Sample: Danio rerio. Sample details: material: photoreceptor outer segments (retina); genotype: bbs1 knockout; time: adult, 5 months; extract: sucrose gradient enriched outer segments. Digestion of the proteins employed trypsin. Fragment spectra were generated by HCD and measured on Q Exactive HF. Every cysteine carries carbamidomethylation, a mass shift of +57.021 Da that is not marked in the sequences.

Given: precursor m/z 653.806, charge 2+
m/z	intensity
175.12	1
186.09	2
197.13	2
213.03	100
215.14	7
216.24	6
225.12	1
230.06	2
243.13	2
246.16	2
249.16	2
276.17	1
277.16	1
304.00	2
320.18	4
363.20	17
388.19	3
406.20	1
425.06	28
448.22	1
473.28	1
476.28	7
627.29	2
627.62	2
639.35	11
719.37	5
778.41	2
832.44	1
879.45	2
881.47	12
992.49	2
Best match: EGQCISAISDAR
Conf.: fairly confident, 90%
Matched intensity: 5% | Bond coverage: 6 of 11 | Protein's organism: Danio rerio | Stretches of unproven order: E1-Q3, S6-I8, S9-D10
Peak identities:
175.12 y1+
246.16 y2+
448.22 y4+
719.37 y7+
832.44 y8+
992.49 y9+